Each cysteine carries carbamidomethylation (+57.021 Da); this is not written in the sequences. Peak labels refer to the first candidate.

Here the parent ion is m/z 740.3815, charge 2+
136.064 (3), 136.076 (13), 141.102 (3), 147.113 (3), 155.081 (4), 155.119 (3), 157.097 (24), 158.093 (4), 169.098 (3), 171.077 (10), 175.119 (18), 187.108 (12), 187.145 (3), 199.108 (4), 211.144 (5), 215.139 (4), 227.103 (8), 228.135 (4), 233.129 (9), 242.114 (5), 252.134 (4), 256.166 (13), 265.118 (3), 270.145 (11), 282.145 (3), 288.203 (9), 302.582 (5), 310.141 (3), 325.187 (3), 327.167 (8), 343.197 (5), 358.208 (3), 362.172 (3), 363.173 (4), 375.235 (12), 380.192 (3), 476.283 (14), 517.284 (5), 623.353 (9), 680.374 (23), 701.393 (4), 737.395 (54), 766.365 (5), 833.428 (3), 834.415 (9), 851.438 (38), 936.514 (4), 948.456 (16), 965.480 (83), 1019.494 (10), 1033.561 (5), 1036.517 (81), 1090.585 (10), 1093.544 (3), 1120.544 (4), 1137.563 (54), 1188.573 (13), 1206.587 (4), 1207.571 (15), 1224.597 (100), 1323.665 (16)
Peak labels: 157.097 b2 | 158.093 y1-NH3 | 169.098 VS-H2O internal | 175.119 y1 | 187.108 VS internal | 256.166 b3 | 288.203 y2 | 325.187 b4-H2O | 343.197 b4 | 358.208 y3-NH3 | 375.235 y3 | 476.283 y4 | 623.353 y5 | 680.374 y6 | 737.395 y7 | 833.428 y8-H2O | 834.415 y8-NH3 | 851.438 y8 | 948.456 y9-NH3 | 965.480 y9 | 1019.494 y10-NH3 | 1036.517 y10 | 1120.544 y11-NH3 | 1137.563 y11 | 1206.587 y12-H2O | 1207.571 y12-NH3 | 1224.597 y12 | 1323.665 y13
Likeliest peptide: GVVSTANNGGFTSIR
Conf.: high
Monoisotopic mass: 1478.7478 Da
Bond coverage: 13 of 14
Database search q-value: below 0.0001
Protein: NAD(P)-binding domain-containing protein (KK1_042549, A0A151R149)

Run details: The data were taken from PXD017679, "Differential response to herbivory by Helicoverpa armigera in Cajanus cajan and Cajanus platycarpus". Sampled organism(s): Cajanus cajan. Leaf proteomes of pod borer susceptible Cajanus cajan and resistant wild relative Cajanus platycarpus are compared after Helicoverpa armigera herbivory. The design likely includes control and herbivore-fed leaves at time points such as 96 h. Experimental condition: material: leaf. Proteins were digested with trypsin. The instrument in this experiment was Q Exactive HF.